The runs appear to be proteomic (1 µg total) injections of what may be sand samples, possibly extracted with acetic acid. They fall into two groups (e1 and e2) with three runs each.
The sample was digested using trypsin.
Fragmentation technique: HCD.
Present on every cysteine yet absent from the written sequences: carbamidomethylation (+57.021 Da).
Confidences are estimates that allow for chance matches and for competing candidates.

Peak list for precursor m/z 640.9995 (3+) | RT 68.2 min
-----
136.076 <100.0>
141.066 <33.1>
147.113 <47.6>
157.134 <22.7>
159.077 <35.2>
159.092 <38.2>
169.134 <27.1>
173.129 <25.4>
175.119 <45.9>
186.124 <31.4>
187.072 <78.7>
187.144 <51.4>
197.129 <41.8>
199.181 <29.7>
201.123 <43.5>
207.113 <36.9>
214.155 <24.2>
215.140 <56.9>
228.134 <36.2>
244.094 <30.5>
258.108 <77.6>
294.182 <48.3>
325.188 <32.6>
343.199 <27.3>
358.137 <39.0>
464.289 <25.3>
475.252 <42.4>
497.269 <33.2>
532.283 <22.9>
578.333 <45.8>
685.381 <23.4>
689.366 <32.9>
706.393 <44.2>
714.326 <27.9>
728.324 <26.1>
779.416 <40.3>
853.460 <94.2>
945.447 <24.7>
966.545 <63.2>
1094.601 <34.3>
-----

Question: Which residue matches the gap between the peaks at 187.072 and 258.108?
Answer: A gap of 71.036 fits alanine (A), residue mass 71.037.

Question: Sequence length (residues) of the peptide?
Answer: The peptide has 17 residues.

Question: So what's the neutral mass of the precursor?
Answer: 1919.977 Da, found by subtracting 1.00728 from the m/z and multiplying the difference by 3.

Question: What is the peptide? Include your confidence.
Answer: ADAINDQVQLFQNGIFK - secure, 99%

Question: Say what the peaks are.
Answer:
147.113,y1
294.182,y2
464.289,y4
578.333,y5
706.393,y6
853.460,y7
966.545,y8
1094.601,y9
187.072,b2
258.108,b3
728.324,b7
689.366,y6-NH3
159.077,a2
228.134,IN internal
244.094,DQ internal
358.137,NDQ internal

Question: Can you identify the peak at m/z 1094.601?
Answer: m/z 1094.601 is assigned as y9, that is, the last 9 residues (QLFQNGIFK), charge 1+.

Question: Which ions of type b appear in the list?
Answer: b2, b3 and b7.

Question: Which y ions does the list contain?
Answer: y1, y2, y4, y5, y6, y7, y8 and y9.